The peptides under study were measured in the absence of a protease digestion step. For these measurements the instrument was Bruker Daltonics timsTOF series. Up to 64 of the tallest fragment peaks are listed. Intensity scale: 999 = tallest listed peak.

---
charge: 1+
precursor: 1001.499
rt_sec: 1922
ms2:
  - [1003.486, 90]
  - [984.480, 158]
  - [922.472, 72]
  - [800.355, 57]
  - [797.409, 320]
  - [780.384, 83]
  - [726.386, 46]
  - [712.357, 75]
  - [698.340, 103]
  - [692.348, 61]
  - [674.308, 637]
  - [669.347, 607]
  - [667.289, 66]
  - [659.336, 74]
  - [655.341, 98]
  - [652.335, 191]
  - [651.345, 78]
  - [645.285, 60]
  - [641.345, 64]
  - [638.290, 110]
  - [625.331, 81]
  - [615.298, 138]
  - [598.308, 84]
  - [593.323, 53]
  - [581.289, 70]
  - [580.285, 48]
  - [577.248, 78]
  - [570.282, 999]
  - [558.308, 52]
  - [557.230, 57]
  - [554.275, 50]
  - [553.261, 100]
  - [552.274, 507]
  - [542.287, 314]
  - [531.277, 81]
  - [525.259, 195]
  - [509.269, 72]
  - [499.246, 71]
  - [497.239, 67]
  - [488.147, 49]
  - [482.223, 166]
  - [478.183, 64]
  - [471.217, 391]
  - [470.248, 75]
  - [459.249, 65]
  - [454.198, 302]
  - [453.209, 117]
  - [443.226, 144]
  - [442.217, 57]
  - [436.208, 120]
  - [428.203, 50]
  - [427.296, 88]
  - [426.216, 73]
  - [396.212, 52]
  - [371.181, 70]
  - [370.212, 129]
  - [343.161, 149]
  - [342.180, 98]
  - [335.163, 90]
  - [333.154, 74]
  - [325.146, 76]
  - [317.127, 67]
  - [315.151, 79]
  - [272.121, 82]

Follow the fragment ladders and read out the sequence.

For the precursor at m/z 1001.499 in charge state 1+, the neutral mass is 1000.492 Da.

y-ion ladder, read starting at the C-terminus, from H2O plus a proton (19.018):
y2 333.154: +314.136 = a gap that could be Q + W
y4 531.277: +198.123 = tentatively V + V
y5 659.336: +128.059 = Q
Whole peptide (MH+) minus the last y ion: 342.16 = a gap that could be R + W

b ions: N-terminus first, starting mass one proton (1.007):
b ion 272.121: +271.114 = a gap that could be D + R
b ion 343.161: +71.040 = A
b ion 471.217: +128.056 = Q
b ion 570.282: +99.065 = V
b ion 669.347: +99.065 = V
b ion 797.409: +128.062 = Q
How far from the last b ion to MH+ minus water? 186.08 = W

What the steps support is (271.114 Da)AQVVQW; they leave the rest open.

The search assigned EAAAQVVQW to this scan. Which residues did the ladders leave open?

The gap of 271.114 is EAA, calculated 271.117.
The whole peptide comes to 1000.498 Da, against 1000.492 measured.

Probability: 99%
Interpreted peaks: 272.121 is b3 | 325.146 is b4-H2O | 333.154 is y2 | 343.161 is b4 | 443.226 is a5 | 453.209 is b5-H2O | 454.198 is b5-NH3 | 471.217 is b5 | 531.277 is y4 | 542.287 is a6 | 552.274 is b6-H2O | 553.261 is b6-NH3 | 570.282 is b6 | 651.345 is b7-H2O | 652.335 is b7-NH3 | 659.336 is y5 | 669.347 is b7 | 780.384 is b8-NH3 | 797.409 is b8 | 984.480 is p-NH3